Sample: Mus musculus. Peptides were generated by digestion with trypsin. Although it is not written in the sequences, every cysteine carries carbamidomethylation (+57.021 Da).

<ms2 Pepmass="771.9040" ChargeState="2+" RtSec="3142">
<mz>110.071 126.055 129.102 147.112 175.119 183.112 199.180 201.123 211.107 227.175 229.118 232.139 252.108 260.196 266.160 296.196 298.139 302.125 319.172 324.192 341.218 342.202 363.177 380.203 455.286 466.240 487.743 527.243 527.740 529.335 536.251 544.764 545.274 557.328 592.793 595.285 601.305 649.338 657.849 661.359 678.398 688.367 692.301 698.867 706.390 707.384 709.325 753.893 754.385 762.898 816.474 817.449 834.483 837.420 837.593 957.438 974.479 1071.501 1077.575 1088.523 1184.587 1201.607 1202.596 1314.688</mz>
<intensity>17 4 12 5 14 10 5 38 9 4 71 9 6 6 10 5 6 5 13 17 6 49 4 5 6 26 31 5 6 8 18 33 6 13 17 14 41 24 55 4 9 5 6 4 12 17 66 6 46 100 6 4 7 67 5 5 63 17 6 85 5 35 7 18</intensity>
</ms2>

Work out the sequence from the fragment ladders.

Taking the precursor at m/z 771.9040 with its charge of 2+, we get a neutral mass of 1541.793 Da.

Starting from water plus a proton (19.018), the y series reads from the C-terminus:
y1 175.119: +156.101 = R
y2 232.139: +57.020 = G
y3 319.172: +87.033 = S
y4 466.240: +147.068 = F
y5 595.285: +129.045 = E
y6 709.325: +114.040 = N
y7 837.420: +128.095 = K
y8 974.479: +137.059 = H
y9 1088.523: +114.044 = N
y10 1201.607: +113.084 = L/I
y11 1314.688: +113.081 = L/I
Delta (MH+ - last y): 228.11 = a gap that fits D + L/I, or E + V, or M + P (order open)

Take a proton (1.007) as the start and read the b series from the N-terminus:
b2 229.118: +228.111 = a gap that fits D + L/I, or E + V, or M + P (order open)
b3 342.202: +113.084 = L/I
b4 455.286: +113.084 = L/I
b6 706.390: +251.104 = a gap that fits H + N (order open)
b7 834.483: +128.093 = K
b9 1077.575: +243.092 = a gap that fits D + Q, or E + N, or G + W (order open)

Sequence with mass gaps: [228.111 Da]LLNHKNEFSGR. Any L could be I.

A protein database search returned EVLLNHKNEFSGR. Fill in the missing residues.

228.111: EV, 228.111 by calculation
Calculated mass 1541.795 Da; observed 1541.793 Da.

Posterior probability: 0.99
Identified fragments: 110.071 is imm H, 175.119 is y1, 199.180 is internal LL-28, 201.123 is a2, 211.107 is b2-18, 227.175 is internal LL, 229.118 is b2, 232.139 is y2, 252.108 is internal NH, 266.160 is internal HK, 319.172 is y3, 324.192 is b3-18, 341.218 is internal LLN, 342.202 is b3, 380.203 is internal NHK, 455.286 is b4, 466.240 is y4, 487.743 is y8^2, 536.251 is y9-17^2, 544.764 is y9^2, 592.793 is y10-17^2, 595.285 is y5, 601.305 is y10^2, 649.338 is y11-17^2, 657.849 is y11^2, 692.301 is y6-17, 698.867 is y12-17^2, 706.390 is b6, 707.384 is y12^2, 709.325 is y6, 762.898 is precursor-18^2, 816.474 is b7-18, 817.449 is b7-17, 834.483 is b7, 837.420 is y7, 974.479 is y8, 1071.501 is y9-17, 1077.575 is b9, 1088.523 is y9, 1184.587 is y10-17, 1201.607 is y10, 1314.688 is y11